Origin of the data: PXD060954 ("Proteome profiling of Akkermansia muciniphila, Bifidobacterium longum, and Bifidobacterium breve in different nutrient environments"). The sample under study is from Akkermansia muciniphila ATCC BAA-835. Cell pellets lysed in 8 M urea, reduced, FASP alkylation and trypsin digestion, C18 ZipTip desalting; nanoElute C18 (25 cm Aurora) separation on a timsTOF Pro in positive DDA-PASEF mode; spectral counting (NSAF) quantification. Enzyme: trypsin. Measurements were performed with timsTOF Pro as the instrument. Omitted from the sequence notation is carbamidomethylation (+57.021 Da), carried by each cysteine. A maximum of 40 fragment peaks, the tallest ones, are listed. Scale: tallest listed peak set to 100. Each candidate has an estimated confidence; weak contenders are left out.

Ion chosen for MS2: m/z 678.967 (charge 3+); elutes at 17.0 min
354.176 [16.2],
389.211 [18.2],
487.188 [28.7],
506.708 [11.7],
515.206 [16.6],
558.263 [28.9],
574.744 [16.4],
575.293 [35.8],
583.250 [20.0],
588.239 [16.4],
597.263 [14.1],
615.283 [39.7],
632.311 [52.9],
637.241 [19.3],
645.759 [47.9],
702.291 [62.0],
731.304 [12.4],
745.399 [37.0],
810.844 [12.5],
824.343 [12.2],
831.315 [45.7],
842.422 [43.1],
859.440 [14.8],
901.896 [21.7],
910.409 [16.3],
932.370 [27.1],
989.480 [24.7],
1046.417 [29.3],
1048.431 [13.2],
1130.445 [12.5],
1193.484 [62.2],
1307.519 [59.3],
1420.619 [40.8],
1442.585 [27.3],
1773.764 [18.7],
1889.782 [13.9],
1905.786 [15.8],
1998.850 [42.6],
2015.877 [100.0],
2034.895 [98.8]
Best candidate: DTSFHNETNFN(-17.03)LGWQNK
Confidence: 0.75
Not ruled out: other [0.25]
Ion assignments:
2034.90,prec
1193.48,b10
702.29,b6
632.31,y5
645.76,b11^2+
831.32,b7
842.42,y7
615.28,y5-17
745.40,y6
575.29,y4
1046.42,b9
558.26,y4-17
1442.59,b13-18
932.37,b8
989.48,y8
637.24,b11-17^2+
389.21,y3
515.21,b9-17^2+
588.24,b5